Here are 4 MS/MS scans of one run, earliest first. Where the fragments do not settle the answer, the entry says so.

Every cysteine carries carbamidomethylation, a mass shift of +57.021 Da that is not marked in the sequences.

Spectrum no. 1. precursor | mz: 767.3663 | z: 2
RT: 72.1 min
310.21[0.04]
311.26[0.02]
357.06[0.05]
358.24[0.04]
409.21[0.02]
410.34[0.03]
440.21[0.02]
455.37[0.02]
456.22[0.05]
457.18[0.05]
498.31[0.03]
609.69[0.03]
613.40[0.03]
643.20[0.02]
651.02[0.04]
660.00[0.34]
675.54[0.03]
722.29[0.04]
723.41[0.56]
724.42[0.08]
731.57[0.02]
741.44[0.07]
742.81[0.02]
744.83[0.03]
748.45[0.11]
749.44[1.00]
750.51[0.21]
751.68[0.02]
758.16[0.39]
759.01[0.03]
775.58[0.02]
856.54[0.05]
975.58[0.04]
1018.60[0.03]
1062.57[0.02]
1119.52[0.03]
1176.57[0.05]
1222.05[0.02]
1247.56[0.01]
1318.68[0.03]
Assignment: no confident match

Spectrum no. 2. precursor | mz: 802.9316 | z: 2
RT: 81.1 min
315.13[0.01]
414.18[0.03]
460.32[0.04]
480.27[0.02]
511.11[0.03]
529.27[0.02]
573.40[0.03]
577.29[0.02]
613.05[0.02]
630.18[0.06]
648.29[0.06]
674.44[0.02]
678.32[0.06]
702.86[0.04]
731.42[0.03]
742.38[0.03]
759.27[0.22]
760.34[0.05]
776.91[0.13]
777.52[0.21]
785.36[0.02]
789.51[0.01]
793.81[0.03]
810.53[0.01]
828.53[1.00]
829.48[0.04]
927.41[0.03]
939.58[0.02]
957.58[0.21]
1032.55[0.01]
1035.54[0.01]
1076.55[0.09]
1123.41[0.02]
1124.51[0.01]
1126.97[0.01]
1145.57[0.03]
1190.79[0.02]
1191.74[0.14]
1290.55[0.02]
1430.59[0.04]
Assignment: unidentified

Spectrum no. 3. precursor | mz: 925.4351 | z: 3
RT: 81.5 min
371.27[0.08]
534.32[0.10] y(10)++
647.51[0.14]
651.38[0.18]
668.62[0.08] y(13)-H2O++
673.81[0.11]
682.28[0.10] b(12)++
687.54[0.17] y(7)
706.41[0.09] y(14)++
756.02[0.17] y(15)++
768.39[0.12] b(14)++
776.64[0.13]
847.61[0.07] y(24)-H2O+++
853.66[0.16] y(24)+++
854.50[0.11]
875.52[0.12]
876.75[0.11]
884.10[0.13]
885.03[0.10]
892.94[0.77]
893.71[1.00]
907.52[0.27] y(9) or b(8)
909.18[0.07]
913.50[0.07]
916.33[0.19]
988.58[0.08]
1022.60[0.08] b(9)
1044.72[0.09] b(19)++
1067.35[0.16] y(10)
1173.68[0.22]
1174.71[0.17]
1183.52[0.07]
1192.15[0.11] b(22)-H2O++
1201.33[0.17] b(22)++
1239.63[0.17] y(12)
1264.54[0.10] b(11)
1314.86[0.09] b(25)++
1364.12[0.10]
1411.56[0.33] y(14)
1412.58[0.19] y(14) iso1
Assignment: SEPHITELDNQVGDGDCGYTLVAGVK
Certainty: 90%
Next best: none
Calculated monoisotopic mass: 2773.2865 Da; Explained intensity: 42%; Cleavages seen: 9 of 25; Order taken from the database: S1-E2, P3-D9, N10-Q11, G13-D14, G15-D16, C17-Y19, T20-V22, A23-V25

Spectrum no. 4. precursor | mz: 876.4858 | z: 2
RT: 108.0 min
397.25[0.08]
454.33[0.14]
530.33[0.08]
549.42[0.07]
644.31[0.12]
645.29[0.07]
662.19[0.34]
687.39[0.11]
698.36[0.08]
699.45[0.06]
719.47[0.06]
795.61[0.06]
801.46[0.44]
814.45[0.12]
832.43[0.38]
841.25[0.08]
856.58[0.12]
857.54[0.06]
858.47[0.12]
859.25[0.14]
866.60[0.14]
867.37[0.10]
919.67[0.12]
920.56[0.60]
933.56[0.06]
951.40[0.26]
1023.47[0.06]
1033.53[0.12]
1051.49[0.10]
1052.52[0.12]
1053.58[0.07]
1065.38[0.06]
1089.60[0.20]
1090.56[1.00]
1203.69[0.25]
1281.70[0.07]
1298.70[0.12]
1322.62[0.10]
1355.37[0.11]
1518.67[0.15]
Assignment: unknown

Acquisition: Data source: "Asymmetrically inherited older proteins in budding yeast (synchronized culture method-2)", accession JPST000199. The sample comes from Saccharomyces cerevisiae. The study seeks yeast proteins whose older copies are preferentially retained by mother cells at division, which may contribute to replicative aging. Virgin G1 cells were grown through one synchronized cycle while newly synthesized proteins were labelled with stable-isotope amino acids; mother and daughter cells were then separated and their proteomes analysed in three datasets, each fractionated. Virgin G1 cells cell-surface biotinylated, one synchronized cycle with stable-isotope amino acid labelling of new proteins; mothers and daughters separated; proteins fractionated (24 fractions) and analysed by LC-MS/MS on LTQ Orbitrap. Digested with trypsin. Spectra were acquired on LTQ Orbitrap. Fragment tolerance: 0.5 m/z.